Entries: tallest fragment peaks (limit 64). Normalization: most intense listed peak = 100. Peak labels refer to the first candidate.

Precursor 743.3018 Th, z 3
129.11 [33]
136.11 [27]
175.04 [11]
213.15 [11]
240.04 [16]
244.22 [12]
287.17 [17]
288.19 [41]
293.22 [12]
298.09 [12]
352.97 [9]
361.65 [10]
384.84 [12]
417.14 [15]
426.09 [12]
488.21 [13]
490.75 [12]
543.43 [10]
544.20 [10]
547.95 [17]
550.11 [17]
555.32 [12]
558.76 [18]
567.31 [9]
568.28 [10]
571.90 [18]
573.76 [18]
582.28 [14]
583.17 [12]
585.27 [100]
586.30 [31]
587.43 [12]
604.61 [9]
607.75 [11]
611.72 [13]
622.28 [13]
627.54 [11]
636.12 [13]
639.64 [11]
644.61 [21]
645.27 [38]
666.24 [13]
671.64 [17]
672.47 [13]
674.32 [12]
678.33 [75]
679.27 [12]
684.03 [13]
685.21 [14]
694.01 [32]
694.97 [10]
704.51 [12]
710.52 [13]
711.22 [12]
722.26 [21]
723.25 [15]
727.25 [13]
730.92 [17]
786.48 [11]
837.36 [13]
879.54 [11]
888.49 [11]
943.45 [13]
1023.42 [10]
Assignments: y(5) at 585.27, y(2) at 288.19, y(5) 13C at 586.30, y(6) at 722.26, b(9)-H2O 2+ at 558.76, y(10) 2+ at 547.95, b(2)-H2O at 240.04, y(3) at 417.14, b(6) at 685.21, prec-H3PO4 3+ at 710.52, y(7) at 837.36, y(4) at 488.21, y(5) 2+ at 293.22, b(4)-NH3 at 426.09, y(12)-H3PO4 2+ at 639.64, y(1) at 175.04, y(6) 2+ at 361.65, y(9) at 1023.42
Call: KEANELS[Phospho]DS[Phospho]AGEDHPAELR (very high)
Modified residues: phosphorylation on S7 and phosphorylation on S9; Calculated mass: 2226.8832 Da; Mass error: +0.2 ppm; Bonds covered: 10 of 18; Protein match: ATPase MORC2A (Morc2a, Q69ZX6); Location: 769-787

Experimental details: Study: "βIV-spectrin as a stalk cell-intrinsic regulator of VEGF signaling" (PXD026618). Sample: Mus musculus. Sample details: material: endothelial cells; extract: phosphopeptide enrichment, TiO2. Spectrometer: Orbitrap Fusion Lumos. Fragments were measured at unit resolution, so match them within 0.5 m/z.